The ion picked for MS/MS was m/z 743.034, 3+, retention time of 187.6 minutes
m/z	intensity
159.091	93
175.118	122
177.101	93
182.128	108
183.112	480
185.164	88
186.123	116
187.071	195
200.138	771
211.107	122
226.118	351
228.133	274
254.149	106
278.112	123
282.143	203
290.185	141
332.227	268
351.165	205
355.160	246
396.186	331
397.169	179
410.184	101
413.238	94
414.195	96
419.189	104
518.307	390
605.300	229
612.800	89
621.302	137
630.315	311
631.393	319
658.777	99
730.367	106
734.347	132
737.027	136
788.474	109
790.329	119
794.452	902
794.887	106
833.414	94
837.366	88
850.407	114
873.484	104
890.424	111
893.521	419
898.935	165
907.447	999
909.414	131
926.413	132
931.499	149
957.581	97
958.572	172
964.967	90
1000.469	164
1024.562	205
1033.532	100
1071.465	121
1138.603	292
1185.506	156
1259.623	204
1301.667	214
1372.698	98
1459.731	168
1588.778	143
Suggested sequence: QVADPQESAYNMVYLWK[Carbamidomethyl]K
How sure: 0.50
Other contenders: QVADPQESAYNMVYLWKK[Carbamidomethyl], probability 0.25
Labelled peaks under the best match: y2+ 332.23, y3+ 518.31, y4+ 631.39, y5+ 794.45, y6+ 893.52, y7+ 1024.56, y8+ 1138.60, y9+ 1301.67, y10+ 1372.70, y11+ 1459.73, y11++ 730.37, y12+ 1588.78, y12++ 794.89, y14++ 907.45, y15++ 964.97, y16++ 1000.47, b2+ 228.13, b4+ 414.20, b9+ 926.41, y13-NH3++ 850.41, y14-NH3++ 898.94, b2-NH3+ 211.11, b3-NH3+ 282.14, b4-H2O+ 396.19, b4-NH3+ 397.17, b6-H2O+ 621.30, b8-H2O+ 837.37, b10-H2O+ 1071.47, b11-H2O+ 1185.51, a2+ 200.14, parent-H2O+++ 737.03, AD internal 187.07, PQ internal 226.12, YN internal 278.11, PQE internal 355.16, Imm-W 159.09

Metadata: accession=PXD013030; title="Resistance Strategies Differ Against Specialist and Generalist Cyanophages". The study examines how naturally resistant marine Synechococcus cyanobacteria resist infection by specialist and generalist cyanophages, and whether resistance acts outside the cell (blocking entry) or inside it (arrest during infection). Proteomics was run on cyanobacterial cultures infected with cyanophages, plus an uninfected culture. Recorded for this sample: organism: Synechococcus; treatment: cyanophage infection. Protease: trypsin. The instrument in this experiment was Q Exactive; ions were fragmented by HCD.